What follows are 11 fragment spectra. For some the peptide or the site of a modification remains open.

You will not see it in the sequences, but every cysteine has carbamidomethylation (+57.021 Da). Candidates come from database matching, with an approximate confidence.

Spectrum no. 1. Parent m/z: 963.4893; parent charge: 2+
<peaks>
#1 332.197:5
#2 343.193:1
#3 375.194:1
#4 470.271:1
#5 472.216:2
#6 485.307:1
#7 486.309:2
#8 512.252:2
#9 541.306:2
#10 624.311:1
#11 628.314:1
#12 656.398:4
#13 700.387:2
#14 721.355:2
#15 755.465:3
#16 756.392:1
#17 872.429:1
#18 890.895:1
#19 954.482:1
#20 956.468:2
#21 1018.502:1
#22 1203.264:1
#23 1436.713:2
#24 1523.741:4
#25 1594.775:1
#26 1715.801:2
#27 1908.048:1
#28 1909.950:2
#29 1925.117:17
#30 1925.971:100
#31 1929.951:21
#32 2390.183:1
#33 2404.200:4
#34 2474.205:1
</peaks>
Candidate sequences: unassigned

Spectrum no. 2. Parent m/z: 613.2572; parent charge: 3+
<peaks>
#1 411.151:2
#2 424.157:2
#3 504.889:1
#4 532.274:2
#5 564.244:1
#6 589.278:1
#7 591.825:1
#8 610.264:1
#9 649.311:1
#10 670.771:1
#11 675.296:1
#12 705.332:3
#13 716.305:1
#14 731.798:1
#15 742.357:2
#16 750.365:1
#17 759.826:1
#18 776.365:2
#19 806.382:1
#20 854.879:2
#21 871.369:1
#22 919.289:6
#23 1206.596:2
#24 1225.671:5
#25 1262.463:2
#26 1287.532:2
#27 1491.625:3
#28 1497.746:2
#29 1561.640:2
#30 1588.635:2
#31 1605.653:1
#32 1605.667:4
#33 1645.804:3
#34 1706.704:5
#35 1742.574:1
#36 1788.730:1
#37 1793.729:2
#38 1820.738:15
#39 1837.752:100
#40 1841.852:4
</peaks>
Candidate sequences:
  MTNGFSGADLTEICQR with a calcium ion in place of two protons (+37.947 Da) (unlocalised)	40%
What each peak is: 1837.752 = parent, 919.289 = b9, 1706.704 = y15, 1605.667 = y14, 705.332 = y5, 1491.625 = y13, 1262.463 = b12, 1287.532 = y11, 1588.635 = y14-NH3, 806.382 = y6

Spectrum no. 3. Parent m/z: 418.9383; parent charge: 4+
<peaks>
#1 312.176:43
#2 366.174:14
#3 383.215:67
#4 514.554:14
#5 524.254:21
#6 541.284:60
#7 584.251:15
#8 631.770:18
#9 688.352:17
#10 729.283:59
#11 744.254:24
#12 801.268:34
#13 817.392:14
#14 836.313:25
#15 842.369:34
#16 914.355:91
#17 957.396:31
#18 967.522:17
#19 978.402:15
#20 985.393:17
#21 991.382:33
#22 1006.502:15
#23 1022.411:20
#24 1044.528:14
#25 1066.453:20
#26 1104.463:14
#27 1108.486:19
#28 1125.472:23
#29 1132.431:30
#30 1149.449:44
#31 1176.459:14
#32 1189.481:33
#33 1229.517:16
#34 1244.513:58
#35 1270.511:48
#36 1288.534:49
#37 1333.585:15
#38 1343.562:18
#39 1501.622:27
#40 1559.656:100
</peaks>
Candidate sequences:
  LGDVYVNDAFGTAHR + a calcium ion in place of two protons (+37.947 Da) (site open)	90%
What each peak is: 1559.656 = y14, 914.355 = b8, 383.215 = y3, 541.284 = y5, 1288.534 = y11, 312.176 = y2, 1189.481 = b11, 957.396 = a9, 1125.472 = y10, 524.254 = y5-NH3, 1343.562 = b13-H2O, 985.393 = b9, 688.352 = y6

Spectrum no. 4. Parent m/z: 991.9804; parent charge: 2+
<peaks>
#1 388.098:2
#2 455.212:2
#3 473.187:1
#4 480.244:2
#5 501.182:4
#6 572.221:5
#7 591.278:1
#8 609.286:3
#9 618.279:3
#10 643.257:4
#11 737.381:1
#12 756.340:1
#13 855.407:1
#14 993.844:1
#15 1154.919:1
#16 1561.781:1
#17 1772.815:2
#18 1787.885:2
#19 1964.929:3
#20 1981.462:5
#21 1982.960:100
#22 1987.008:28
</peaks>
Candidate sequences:
  PIDEYCVQQLKEFEGK	90%
Formula: C88H135N21O29S | Monoisotopic mass: 1981.9455 Da | Matched intensity: 65% | Peptide ends: one end was not made by the enzyme
What each peak is: 1982.960 = parent, 609.286 = y5, 618.279 = b5, 455.212 = b4, 1772.815 = y14, 480.244 = y4, 591.278 = y5-H2O, 737.381 = y6

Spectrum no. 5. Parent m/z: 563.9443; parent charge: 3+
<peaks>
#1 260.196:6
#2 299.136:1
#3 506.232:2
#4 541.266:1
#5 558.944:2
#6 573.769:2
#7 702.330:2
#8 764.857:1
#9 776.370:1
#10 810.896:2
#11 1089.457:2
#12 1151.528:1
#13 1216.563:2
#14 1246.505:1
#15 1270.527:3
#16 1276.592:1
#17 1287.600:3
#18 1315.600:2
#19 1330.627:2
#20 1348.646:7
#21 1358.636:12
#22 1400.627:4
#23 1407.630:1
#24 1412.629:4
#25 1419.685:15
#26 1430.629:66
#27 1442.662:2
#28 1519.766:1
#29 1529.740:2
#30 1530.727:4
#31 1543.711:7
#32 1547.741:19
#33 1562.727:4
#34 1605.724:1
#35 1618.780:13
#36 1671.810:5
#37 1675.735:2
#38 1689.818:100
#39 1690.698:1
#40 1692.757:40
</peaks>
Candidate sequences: none found

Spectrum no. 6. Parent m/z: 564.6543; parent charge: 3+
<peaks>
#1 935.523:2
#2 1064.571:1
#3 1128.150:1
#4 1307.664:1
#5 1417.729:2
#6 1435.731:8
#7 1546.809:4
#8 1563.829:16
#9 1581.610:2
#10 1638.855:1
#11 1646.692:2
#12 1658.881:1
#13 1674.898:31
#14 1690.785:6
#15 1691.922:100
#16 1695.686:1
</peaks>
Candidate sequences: none found

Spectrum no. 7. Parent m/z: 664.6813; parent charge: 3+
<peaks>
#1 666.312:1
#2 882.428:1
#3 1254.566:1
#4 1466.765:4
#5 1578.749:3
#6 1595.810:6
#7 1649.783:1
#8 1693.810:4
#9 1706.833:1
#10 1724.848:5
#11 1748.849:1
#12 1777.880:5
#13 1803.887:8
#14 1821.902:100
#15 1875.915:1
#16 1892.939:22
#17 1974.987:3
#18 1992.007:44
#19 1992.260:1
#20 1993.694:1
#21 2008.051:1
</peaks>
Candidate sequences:
  VAPEEHPVLLTEAPLNPK with a potassium ion in place of a proton (+37.956 Da) (unlocalised)	25%
What each peak is: 1821.902 = y16, 1992.007 = parent, 1892.939 = y17, 1803.887 = y16-H2O, 1595.810 = y14, 1724.848 = y15, 1466.765 = y13, 1748.849 = b16, 1875.915 = y17-NH3, 1706.833 = y15-H2O

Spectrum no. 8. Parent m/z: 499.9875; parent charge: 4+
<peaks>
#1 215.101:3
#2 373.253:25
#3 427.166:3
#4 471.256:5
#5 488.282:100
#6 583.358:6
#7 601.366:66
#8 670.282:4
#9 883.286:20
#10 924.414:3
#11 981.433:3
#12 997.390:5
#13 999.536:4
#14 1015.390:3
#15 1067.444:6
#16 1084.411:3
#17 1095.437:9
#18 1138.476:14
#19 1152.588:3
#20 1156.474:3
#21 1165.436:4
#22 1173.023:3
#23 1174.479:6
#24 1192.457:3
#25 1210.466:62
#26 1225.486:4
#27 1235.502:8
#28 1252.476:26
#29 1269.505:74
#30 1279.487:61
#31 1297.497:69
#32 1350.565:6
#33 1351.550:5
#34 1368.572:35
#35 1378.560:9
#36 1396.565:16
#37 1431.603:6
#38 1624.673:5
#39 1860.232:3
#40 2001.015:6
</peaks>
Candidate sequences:
  GHYTEGAELVDSVLDVVR with a calcium ion in place of two protons (+37.947 Da); the site is not settled	40%
What each peak is: 488.282 = y4, 1269.505 = a12, 1297.497 = b12, 601.366 = y5, 1210.466 = b11, 1279.487 = b12-H2O, 1368.572 = a13, 373.253 = y3, 883.286 = b8, 1396.565 = b13, 1095.437 = b10, 1378.560 = b13-H2O, 1067.444 = a10, 583.358 = y5-H2O, 1624.673 = b15, 471.256 = y4-NH3, 1192.457 = b11-H2O, 215.101 = VD internal

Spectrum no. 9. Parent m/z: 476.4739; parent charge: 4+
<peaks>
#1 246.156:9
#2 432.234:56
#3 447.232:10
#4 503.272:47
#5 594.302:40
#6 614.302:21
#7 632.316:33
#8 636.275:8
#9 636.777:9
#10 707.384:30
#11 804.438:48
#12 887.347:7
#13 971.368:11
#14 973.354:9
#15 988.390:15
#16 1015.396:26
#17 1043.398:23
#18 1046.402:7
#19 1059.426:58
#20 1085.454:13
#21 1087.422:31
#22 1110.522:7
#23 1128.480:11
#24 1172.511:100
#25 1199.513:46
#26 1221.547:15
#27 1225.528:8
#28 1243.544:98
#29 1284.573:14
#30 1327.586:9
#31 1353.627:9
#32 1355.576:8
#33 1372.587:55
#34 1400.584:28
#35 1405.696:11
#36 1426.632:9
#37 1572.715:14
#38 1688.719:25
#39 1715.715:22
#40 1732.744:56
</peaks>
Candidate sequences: not identified

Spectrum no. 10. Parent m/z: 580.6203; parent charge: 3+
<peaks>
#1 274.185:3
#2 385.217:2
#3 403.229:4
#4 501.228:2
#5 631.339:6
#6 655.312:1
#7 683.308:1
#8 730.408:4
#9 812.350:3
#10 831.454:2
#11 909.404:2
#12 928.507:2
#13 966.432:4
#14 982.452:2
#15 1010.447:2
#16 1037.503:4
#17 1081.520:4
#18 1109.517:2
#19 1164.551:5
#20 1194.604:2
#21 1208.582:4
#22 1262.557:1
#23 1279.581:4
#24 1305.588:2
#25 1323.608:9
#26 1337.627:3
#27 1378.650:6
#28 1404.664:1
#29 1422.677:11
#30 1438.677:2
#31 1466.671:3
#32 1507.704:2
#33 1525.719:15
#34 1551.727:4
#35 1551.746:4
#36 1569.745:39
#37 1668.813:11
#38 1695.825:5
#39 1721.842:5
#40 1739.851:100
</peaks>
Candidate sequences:
  AVFVDLEPTVIDEVR and a calcium ion in place of two protons (+37.947 Da), position not fixed by the fragments	90%
What each peak is: 1739.851 = parent, 1569.745 = y13, 1422.677 = y12, 1668.813 = y14, 1323.608 = y11, 631.339 = y5, 1551.746 = y13-H2O, 403.229 = y3, 730.408 = y6, 1081.520 = a10, 1466.671 = b13, 1337.627 = b12, 812.350 = b7, 274.185 = y2, 909.404 = b8, 982.452 = a9, 928.507 = y8, 1010.447 = b9, 1305.588 = y11-H2O, 501.228 = y4-NH3, 385.217 = y3-H2O, 1438.677 = a13, 1109.517 = b10, 831.454 = y7, 683.308 = b6, 655.312 = a6, 1404.664 = y12-H2O

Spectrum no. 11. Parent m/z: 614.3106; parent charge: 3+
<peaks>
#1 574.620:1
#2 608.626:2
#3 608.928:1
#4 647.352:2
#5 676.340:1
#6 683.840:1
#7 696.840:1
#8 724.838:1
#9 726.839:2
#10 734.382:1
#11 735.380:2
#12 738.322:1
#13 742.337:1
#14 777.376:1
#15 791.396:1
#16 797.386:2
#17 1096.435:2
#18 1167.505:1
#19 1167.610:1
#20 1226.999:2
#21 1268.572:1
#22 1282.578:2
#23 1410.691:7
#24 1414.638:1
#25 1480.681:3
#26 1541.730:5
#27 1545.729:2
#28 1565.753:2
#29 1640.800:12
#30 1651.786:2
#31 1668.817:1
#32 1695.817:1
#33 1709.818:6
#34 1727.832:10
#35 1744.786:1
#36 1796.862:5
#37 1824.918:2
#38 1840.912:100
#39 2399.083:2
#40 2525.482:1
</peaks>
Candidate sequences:
  ISVMGGEQAANVLATITK, carrying a calcium ion in place of two protons (+37.947 Da) at an undetermined site	40%
What each peak is: 1840.912 = parent, 1640.800 = y16, 1727.832 = y17, 1410.691 = y14, 1709.818 = y17-H2O, 1541.730 = y15, 1480.681 = b15, 1096.435 = b11, 696.840 = y14-H2O²⁺

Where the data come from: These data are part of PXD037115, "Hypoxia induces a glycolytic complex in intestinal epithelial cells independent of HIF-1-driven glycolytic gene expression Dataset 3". Origin (species): Homo sapiens. Proteins were proteolysed with trypsin. Run on Q Exactive. Fragment m/z values are singly charged equivalents where a charge could be assigned, and as recorded otherwise.